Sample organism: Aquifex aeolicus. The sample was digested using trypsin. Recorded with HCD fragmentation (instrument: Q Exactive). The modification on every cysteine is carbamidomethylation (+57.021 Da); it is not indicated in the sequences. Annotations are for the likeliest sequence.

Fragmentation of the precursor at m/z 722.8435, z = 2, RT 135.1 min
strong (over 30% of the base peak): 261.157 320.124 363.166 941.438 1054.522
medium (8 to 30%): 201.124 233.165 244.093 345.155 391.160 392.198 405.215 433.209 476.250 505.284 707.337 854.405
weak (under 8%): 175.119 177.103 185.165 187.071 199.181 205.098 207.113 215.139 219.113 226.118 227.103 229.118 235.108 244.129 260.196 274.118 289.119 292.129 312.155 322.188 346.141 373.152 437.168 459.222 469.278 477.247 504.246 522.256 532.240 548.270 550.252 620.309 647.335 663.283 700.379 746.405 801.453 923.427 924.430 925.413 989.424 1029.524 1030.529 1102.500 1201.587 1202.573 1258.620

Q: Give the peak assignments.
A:
m/z 261.16: y2 +NK
m/z 392.20: y3 +M
m/z 505.28: y4 +L
m/z 620.31: y5 +D
m/z 707.34: y6 +S
m/z 854.41: y7 +F
m/z 941.44: y8 +S
m/z 1054.52: y9 +I
m/z 1201.59: y10 +F
m/z 1258.62: y11 +G
m/z 187.07: b2 +AN(deam)
m/z 244.09: b3 +G
m/z 391.16: b4 +F
m/z 504.25: b5 +I
m/z 244.13: y2-17
m/z 923.43: y8-18
m/z 924.43: y8-17
m/z 373.15: b4-18
m/z 363.17: a4
m/z 476.25: a5
m/z 177.10: internal-GF-28
m/z 201.12: internal-IS
m/z 205.10: internal-GF
m/z 207.11: internal-SF-28
m/z 229.12: internal-DL
m/z 235.11: internal-SF
m/z 320.12: internal-N(deam)GF
m/z 405.22: internal-GFIS
m/z 433.21: internal-N(deam)GFI
m/z 437.17: internal-SFSD

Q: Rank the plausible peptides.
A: AN(deam)GFISFSDLMNK
Estimated probability: 0.98

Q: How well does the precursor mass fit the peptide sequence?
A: Compared with the calculated m/z (722.8425), the error amounts to +1.4 ppm.

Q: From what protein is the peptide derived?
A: CRISPR-associated protein Cmr3 (aq_386, O66707), residues 97 to 109.